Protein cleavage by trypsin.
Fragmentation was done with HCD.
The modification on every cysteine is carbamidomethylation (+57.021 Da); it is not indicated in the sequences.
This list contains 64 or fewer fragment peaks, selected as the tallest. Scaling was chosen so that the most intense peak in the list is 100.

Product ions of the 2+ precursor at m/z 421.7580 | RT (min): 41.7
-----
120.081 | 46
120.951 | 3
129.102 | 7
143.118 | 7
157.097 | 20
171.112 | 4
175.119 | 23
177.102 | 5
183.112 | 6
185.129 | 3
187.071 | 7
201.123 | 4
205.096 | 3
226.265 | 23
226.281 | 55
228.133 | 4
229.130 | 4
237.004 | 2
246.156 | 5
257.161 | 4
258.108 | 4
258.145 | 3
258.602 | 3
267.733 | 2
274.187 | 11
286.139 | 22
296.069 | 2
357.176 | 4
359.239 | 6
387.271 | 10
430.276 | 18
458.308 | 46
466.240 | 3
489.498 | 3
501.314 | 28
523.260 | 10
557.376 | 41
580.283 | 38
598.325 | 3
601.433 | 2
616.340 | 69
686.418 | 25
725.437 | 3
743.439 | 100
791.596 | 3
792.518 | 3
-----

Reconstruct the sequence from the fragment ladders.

With m/z 421.7580 and charge 2+, the precursor has a neutral mass of 841.501 Da.

y series, read from the C-terminus, starting from water plus a proton (19.018):
y1 175.119: +156.101 = R
y2 274.187: +99.068 = V
y3 387.271: +113.084 = L/I
y4 458.308: +71.037 = A
y5 557.376: +99.068 = V
y6 686.418: +129.042 = E
y7 743.439: +57.021 = G
Beyond the last y ion, up to the whole peptide (MH+): 99.07 = V

b-ion series, N-terminus onward, starting at 1.007 (a proton):
b? 157.097: +156.090 = possibly R, or G + V (order not shown)
b? 286.139: +129.042 = E

The spectrum matches VGEVAIVR, whose calculated mass is 841.502 Da. These steps cannot tell L from I.

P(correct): 99%
Peak identities: 175.119 y1, 274.187 y2, 387.271 y3, 458.308 y4, 557.376 y5, 686.418 y6, 743.439 y7, 157.097 b2, 286.139 b3, 257.161 y2-NH3, 129.102 a2, 258.145 a3, 143.118 int. VA-CO, 171.112 int. VA, 185.129 int. AI, 187.071 int. GE, 357.176 int. GEVA